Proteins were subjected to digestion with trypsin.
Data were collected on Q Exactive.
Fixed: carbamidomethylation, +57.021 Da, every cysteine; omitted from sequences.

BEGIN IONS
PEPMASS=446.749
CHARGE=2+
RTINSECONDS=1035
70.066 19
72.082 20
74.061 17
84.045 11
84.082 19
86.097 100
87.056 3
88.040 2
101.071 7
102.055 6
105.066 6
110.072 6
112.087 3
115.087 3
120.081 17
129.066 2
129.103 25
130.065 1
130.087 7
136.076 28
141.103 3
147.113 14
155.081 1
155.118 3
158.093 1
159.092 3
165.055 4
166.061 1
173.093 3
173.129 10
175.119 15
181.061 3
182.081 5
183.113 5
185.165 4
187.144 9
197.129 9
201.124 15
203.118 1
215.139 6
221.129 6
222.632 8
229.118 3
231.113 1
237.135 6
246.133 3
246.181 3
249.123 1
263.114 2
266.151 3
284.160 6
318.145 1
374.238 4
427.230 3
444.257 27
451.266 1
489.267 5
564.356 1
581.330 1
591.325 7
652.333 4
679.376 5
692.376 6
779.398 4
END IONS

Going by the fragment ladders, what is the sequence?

Taking the precursor at m/z 446.749 with its charge of 2+, we get a neutral mass of 891.483 Da.

The y series is read from the C-terminus and starts from water plus a proton (19.018):
y1 175.119: +156.101 = R
y ion 444.257: +269.138 = a stretch that the mass alone does not identify
y ion 591.325: +147.068 = F
y ion 692.376: +101.051 = T
y ion 779.398: +87.022 = S
Going from the last y ion to the whole peptide (MH+): 113.09 = L/I

These singly charged ions give only part of the sequence: LSTF{269.138}R. Each L may be isoleucine.

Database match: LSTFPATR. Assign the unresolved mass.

The gap of 269.138 is PAT, calculated 269.138.
The peptide's calculated mass is 891.481 Da.

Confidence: 99%
Marked peaks: 86.097: imm(L/I); 444.257: y4; 70.066: imm(P); 74.061: imm(T); 120.081: imm(F); 201.124: b2; 175.119: y1; 173.129: a2; 222.632: y4++; 591.325: y5; 221.129: TF-CO internal; 284.160: b3-H2O; 692.376: y6; 183.113: b2-H2O; 779.398: y7; 427.230: y4-NH3; 112.087: imm(R-NH3); 173.093: AT internal; 231.113: TF-H2O internal; 158.093: y1-NH3; 155.081: AT-H2O internal; 249.123: TF internal